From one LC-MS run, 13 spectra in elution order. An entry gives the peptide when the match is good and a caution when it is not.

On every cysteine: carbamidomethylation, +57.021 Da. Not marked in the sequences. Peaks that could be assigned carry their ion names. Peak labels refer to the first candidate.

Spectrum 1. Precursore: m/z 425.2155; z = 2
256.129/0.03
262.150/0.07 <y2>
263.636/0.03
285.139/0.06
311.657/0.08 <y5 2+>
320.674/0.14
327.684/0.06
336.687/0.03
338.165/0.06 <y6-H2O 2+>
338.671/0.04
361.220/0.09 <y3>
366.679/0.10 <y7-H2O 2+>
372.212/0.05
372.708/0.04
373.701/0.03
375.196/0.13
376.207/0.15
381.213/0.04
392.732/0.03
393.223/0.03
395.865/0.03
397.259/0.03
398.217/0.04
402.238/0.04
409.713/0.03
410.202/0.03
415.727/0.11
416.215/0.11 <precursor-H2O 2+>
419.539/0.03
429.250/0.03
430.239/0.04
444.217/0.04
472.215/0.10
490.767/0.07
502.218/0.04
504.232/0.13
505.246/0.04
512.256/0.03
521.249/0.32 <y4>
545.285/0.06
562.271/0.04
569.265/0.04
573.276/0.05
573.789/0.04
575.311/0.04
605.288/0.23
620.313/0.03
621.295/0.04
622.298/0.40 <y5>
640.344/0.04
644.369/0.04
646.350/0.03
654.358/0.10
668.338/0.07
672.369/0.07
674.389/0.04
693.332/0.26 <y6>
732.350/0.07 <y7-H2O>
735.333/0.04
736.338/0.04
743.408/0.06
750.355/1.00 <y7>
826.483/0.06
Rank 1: VGATCVSR [0.99]
Error: -1.2 ppm | Observed mass: 848.416 Da

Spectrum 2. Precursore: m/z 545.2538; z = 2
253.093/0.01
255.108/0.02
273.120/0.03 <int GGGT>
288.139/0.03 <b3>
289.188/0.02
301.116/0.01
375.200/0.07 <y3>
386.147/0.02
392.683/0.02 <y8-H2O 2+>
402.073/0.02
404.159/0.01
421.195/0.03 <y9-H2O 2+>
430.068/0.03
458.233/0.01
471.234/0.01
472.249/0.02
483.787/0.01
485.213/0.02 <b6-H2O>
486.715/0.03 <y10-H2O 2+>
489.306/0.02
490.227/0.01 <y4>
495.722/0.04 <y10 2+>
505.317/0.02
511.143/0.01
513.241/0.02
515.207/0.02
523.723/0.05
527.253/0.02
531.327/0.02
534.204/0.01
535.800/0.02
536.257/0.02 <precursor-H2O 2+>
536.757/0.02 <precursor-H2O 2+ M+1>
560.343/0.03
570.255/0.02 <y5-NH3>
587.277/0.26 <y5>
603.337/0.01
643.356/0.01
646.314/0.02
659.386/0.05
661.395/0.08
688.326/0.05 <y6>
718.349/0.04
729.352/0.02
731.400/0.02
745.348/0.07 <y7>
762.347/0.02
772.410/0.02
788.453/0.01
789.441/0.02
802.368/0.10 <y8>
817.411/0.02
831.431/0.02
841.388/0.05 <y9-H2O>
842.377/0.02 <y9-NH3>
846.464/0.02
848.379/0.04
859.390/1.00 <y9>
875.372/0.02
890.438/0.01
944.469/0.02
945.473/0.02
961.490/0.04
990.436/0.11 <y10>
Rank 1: VMGGGTPDEAR [0.99]
Error: +0.9 ppm | Observed mass: 1088.493 Da
Likely also present: GADGQTASLAAK/2 at m/z 545.28, with y3 289.188, b4 301.116, y5 489.306, y6 560.343, y9 846.464, y10 961.490

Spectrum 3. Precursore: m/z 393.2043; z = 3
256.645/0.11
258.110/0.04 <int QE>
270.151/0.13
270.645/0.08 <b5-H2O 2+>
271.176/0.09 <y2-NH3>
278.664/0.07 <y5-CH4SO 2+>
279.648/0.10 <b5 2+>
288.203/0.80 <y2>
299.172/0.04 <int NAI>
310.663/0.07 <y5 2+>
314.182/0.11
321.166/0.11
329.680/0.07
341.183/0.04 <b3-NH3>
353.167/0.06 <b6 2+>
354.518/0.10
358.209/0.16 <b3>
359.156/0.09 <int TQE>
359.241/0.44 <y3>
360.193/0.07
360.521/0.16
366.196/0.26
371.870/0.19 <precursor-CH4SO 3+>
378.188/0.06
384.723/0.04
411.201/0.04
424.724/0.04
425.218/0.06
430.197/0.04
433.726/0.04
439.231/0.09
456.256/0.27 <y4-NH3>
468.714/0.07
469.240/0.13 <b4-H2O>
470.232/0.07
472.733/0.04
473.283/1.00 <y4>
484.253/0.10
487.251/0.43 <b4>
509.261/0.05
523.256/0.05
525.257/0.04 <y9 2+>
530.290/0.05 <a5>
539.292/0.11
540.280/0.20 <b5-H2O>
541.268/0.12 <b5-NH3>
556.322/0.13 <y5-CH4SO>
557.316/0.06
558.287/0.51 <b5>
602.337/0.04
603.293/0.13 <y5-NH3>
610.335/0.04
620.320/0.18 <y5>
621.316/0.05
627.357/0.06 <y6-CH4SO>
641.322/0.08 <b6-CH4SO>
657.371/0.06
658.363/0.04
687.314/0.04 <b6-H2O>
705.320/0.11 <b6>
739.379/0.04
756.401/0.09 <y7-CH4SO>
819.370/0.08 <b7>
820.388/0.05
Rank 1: KTQEAM(+15.99)NAIR [0.99]
Error: -0.9 ppm | Observed mass: 1176.591 Da

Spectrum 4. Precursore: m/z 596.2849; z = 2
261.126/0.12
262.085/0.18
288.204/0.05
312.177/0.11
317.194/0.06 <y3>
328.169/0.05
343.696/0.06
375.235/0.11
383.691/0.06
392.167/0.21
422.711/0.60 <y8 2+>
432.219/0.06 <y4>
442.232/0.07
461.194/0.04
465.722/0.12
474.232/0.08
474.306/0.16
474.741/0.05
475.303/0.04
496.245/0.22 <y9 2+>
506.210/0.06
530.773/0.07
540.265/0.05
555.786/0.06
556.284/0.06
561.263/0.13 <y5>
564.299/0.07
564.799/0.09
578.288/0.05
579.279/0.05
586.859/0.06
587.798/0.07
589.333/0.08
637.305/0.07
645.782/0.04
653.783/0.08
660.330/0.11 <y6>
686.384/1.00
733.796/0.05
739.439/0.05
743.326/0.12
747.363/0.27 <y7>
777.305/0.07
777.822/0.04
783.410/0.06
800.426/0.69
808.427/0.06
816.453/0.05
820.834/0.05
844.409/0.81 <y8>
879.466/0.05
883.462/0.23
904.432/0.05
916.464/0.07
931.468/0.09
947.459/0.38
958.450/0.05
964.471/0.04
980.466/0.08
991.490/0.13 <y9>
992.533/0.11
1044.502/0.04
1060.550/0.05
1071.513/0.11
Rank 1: AEFPSVEDAAR [0.99]
Error: -1.3 ppm | Observed mass: 1190.555 Da
Likely also present: M(+15.99)LMNPDVTVR/2 at m/z 596.30, with b2 261.126, y3 375.235, b3 392.167, y4 474.306, b4 506.210, y5 589.333, y6 686.384, y7 800.426, y8 931.468

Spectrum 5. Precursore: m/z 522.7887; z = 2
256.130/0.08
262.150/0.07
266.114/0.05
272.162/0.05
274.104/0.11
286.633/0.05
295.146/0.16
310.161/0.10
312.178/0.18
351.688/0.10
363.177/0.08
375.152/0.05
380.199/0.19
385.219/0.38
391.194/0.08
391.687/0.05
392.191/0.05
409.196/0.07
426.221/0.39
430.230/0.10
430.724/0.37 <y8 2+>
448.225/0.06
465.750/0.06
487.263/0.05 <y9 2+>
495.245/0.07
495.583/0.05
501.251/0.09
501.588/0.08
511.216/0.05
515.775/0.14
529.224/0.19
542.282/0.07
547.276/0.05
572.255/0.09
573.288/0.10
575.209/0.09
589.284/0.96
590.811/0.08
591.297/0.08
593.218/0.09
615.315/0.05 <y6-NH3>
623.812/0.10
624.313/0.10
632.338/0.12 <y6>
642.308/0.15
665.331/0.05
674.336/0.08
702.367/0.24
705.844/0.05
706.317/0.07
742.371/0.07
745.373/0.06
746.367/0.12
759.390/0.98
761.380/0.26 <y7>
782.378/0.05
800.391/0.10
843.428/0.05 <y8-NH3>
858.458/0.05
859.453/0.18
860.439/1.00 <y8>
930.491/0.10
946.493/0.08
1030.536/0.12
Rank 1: ALVEDITAGR [0.90]
Error: +1.6 ppm | Observed mass: 1043.563 Da
Likely also present: M(+15.99)ATTDGLTGLYNHR/3 at m/z 522.58, with y2 312.178, y3 426.221, b6 593.218, y5 702.367, y9 1030.536

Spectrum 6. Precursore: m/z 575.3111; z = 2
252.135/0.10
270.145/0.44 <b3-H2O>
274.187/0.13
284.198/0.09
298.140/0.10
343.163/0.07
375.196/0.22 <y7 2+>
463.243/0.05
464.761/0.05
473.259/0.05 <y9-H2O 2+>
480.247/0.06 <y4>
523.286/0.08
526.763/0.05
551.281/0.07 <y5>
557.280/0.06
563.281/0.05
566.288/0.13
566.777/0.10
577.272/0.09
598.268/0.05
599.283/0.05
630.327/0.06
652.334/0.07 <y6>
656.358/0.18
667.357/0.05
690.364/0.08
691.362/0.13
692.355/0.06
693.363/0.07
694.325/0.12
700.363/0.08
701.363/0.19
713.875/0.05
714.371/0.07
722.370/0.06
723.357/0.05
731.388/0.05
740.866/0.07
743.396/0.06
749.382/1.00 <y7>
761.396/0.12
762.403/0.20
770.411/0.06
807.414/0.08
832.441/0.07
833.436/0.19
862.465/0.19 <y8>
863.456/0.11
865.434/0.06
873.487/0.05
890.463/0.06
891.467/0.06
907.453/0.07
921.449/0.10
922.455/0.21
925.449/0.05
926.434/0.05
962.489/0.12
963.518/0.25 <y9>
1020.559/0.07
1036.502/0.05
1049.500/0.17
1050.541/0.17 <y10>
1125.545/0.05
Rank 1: VSTLPTAFGEK [0.99]
Error: -0.1 ppm | Observed mass: 1148.608 Da

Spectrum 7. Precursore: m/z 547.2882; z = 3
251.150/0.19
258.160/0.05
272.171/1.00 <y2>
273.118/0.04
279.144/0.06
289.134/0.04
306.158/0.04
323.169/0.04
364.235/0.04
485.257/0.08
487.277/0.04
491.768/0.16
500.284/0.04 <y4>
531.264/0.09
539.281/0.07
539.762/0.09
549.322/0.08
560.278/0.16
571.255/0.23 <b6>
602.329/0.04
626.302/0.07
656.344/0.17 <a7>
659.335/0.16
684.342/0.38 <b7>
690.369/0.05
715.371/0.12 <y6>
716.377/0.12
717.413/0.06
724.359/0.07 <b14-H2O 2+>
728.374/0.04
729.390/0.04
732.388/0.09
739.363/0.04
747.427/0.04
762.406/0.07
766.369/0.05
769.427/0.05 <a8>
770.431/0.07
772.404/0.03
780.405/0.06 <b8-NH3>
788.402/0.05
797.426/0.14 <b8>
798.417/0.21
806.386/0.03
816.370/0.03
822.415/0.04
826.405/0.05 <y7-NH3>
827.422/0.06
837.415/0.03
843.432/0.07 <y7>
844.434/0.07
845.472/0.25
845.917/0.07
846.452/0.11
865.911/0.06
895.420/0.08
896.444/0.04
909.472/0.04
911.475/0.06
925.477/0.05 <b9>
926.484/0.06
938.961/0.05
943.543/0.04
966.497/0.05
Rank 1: RGDQGGILQNTLDPR [0.99]
Error: -0.6 ppm | Observed mass: 1638.843 Da

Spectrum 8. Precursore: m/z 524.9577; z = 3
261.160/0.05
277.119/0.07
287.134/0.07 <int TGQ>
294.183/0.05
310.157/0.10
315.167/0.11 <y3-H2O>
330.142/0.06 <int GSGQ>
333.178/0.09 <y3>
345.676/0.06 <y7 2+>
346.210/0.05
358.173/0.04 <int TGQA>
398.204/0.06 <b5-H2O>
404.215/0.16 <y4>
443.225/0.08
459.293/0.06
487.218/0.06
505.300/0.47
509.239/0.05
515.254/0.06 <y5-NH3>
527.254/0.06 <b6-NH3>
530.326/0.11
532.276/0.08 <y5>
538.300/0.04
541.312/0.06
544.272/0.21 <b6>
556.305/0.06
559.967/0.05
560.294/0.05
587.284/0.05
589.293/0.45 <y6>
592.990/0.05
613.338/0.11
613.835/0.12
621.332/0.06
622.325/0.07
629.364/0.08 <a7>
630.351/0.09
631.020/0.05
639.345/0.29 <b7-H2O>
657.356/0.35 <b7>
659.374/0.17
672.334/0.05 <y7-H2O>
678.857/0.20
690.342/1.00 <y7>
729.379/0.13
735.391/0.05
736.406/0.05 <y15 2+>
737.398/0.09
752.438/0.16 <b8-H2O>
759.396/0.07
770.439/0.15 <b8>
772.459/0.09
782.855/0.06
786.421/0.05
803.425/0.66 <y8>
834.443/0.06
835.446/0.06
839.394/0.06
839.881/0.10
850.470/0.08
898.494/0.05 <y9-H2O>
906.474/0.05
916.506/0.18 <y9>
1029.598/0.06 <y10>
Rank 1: TLGSGQLLITGQAEGK [0.99]
Error: -0.4 ppm | Observed mass: 1571.851 Da
Likely also present: EFIEALAQK/2 at m/z 524.79, with b2 277.119, y3 346.210, y4 459.293, y5 530.326, y6 659.374, y7 772.459

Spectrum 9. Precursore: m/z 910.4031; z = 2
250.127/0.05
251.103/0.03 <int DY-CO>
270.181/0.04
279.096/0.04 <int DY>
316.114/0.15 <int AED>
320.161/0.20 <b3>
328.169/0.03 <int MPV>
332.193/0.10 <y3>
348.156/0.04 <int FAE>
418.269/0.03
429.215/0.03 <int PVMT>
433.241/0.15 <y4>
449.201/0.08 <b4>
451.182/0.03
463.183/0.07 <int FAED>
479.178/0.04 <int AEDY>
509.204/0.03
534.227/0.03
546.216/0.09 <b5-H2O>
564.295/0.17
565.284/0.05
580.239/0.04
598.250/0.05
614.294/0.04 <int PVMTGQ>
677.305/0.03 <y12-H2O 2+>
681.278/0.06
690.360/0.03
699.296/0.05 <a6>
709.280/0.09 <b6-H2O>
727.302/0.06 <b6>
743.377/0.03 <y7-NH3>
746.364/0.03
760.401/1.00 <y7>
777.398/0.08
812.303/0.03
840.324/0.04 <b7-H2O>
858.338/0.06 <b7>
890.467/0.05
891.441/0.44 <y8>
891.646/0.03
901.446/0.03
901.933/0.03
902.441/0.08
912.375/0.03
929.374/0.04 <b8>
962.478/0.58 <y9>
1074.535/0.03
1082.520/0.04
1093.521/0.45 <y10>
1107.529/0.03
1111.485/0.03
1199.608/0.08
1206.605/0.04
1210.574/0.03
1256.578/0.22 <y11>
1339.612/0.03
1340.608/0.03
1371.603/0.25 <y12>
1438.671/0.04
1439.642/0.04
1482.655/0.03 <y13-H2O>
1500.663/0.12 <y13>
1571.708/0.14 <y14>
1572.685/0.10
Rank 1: TFAEDYMAMPVMTGQK [0.99]
Error: -4.1 ppm | Observed mass: 1818.792 Da

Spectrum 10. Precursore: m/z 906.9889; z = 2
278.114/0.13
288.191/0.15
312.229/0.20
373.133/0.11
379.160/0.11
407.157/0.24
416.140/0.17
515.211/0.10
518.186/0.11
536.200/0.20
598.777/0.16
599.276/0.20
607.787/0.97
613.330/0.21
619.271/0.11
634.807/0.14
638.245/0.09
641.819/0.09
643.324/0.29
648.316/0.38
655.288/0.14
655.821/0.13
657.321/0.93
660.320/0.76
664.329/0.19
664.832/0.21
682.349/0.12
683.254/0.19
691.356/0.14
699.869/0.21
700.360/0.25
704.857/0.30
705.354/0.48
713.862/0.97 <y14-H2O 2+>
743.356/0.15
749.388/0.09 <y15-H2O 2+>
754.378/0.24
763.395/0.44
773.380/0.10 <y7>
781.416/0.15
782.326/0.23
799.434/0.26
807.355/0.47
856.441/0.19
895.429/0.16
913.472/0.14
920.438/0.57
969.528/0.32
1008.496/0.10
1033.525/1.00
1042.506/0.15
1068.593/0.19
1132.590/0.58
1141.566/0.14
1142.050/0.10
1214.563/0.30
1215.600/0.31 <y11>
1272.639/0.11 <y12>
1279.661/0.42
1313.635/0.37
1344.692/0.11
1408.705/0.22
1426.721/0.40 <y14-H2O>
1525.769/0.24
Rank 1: ALLATAGTELVEASPVDR [0.60]; else other [0.40]
Observed mass: 1811.963 Da
Likely also present: YGGEEFVIIM(+15.99)PETDAK/2 at m/z 907.93, with b3 278.114, b4 407.157, b5 536.200, y6 660.320, y7 807.355, y8 920.438, y9 1033.525, y10 1132.590, y11 1279.661, y12 1408.705

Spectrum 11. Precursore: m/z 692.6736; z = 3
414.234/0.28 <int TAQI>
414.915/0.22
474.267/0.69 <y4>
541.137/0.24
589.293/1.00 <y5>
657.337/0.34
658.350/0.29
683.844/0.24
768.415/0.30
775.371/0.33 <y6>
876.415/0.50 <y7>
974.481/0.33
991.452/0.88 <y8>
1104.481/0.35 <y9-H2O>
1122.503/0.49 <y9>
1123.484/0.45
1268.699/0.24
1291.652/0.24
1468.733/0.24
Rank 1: VGDGIVTAQIMDTWDGIER [0.90]
Error: -0.2 ppm | Observed mass: 2074.999 Da

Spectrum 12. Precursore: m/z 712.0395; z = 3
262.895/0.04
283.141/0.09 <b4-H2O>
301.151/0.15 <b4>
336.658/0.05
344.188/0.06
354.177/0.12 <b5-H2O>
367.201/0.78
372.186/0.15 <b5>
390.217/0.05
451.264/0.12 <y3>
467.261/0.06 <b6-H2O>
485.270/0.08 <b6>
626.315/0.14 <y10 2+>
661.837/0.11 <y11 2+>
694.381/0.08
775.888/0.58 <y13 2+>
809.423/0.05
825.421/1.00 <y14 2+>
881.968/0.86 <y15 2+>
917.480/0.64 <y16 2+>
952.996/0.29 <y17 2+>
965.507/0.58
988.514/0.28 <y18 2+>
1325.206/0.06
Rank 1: SAAAALVEVAVQRACADIYR [0.90]
Error: -1.6 ppm | Observed mass: 2133.097 Da

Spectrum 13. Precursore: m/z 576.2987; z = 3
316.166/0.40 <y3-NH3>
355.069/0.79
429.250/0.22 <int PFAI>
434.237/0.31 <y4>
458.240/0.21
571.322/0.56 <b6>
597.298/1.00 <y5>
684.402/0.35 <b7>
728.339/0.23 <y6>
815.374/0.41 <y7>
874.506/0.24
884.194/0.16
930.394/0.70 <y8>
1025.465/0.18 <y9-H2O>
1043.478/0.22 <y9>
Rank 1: IAAPFAILDSMYTASR [0.90]
Error: -1.0 ppm | Observed mass: 1725.874 Da

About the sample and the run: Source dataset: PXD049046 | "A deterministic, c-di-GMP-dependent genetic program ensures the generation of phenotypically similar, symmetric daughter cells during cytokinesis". Sampled organism(s): Myxococcus xanthus. The study asks how the diguanylate cyclase DmxA is recruited to the cell division site in Myxococcus xanthus and how its cytokinesis-timed c-di-GMP burst yields phenotypically similar daughter cells. Proximity labelling with miniTurbo-tagged baits (DmxA, FtsK) versus an sfGFP-miniTurbo control was used in cephalexin-treated cells to find divisome partners. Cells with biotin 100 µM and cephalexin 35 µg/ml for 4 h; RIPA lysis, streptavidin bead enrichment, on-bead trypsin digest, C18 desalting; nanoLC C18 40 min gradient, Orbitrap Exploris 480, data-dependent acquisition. Experimental condition: material: cells; treatment: biotin 100 µM and cephalexin 35 µg/ml; time: 4 h; medium: 1% CTT liquid medium; extract: streptavidin enrichment of biotinylated proteins, on-bead tryptic digest. The protein sample was treated with trypsin for digestion. Instrument: Orbitrap Exploris 480 (fragmentation by HCD).